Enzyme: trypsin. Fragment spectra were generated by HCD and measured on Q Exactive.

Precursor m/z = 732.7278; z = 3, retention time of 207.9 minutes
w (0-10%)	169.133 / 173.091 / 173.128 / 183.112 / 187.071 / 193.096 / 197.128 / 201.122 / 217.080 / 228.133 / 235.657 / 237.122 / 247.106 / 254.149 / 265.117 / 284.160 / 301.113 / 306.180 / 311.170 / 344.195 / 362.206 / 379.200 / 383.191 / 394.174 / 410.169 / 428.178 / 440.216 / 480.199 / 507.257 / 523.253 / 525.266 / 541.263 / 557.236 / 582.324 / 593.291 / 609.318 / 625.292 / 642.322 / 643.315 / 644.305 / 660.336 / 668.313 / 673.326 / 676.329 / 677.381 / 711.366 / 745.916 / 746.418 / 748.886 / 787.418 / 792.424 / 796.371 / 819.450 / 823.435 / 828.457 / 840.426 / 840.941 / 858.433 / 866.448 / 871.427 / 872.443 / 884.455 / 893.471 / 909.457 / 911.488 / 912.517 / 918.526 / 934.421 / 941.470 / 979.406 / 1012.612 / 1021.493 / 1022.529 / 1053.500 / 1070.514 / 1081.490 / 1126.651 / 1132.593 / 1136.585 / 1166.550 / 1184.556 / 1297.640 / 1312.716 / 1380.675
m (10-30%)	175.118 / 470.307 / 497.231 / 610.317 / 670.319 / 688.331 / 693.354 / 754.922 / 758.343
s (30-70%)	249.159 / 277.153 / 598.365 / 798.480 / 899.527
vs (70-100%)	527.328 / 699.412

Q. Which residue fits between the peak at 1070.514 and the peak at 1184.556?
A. The two peaks differ by 114.042; this matches asparagine (N), residue mass 114.043.

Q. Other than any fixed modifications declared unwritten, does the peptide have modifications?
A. No modification to report.

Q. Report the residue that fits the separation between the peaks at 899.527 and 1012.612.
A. Gap 113.085: leucine or isoleucine (L/I), residue mass 113.084.

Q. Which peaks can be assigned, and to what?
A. {"169.133": "internal-PV-CO", "173.091": "internal-TA", "173.128": "internal-TV-CO", "175.118": "y1", "183.112": "internal-TV-H2O", "187.071": "internal-GE", "197.128": "internal-PV", "201.122": "internal-TV", "228.133": "internal-NL", "235.657": "y4^2", "237.122": "internal-YT-CO", "247.106": "internal-YT-H2O", "249.159": "a2", "254.149": "internal-PVG", "265.117": "internal-YT", "277.153": "b2", "301.113": "internal-GEN", "344.195": "internal-FPV", "383.191": "internal-PVGE", "410.169": "internal-YYT-H2O", "428.178": "internal-YYT", "440.216": "b3", "470.307": "y4", "497.231": "internal-PVGEN", "523.253": "b4-H2O", "527.328": "y5", "541.263": "b4", "598.365": "y6", "610.317": "internal-PVGENL", "660.336": "a5", "670.319": "b5-H2O", "688.331": "b5", "699.412": "y7", "745.916": "y15-H2O^2", "746.418": "y15-H2O^2 isotope", "754.922": "y15^2", "798.480": "y8", "819.450": "y16-H2O^2", "828.457": "y16^2", "866.448": "b7-H2O", "884.455": "b7", "899.527": "y9", "941.470": "b8", "1012.612": "y10", "1070.514": "b9", "1126.651": "y11", "1166.550": "b10-H2O", "1184.556": "b10", "1297.640": "b11", "1312.716": "y13", "1380.675": "b12-H2O"}

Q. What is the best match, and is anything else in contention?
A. {"LYYTFPVGENLTVTAGPVVR": "confident"}